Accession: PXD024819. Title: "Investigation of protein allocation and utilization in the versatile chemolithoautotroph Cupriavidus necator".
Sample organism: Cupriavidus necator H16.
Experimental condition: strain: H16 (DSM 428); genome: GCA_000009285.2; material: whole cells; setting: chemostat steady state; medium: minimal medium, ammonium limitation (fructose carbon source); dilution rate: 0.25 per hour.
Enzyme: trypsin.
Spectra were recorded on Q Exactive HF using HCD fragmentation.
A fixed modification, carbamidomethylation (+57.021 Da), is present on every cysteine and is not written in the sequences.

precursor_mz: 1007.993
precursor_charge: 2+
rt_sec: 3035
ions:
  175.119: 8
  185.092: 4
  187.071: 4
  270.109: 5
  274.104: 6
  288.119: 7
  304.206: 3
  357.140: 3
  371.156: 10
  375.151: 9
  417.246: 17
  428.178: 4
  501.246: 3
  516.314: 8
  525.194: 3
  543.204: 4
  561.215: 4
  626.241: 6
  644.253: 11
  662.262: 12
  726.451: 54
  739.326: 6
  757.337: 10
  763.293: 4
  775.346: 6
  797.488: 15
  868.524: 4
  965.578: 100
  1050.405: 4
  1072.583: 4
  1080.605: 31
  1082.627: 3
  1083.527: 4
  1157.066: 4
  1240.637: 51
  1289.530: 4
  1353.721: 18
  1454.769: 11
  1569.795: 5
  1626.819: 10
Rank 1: DATTGDTLCDPAAPIVLER
Confidence in the match: 99%
Monoisotopic mass: 2013.9677 Da | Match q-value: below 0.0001 | Species: Cupriavidus necator | Measured neutral mass: 2013.971 Da
Explained peaks: 175.119 (y1), 187.071 (b2), 270.109 (b3-H2O), 274.104 (internal-TGD), 288.119 (b3), 371.156 (b4-H2O), 375.151 (internal-TTGD), 417.246 (y3), 428.178 (b5-H2O), 516.314 (y4), 543.204 (b6-H2O), 561.215 (b6), 644.253 (b7-H2O), 662.262 (b7), 726.451 (y6), 757.337 (b8-H2O), 775.346 (b8), 797.488 (y7), 868.524 (y8), 965.578 (y9), 1050.405 (b10), 1080.605 (y10), 1240.637 (y11), 1289.530 (b13), 1353.721 (y12), 1454.769 (y13), 1569.795 (y14), 1626.819 (y15)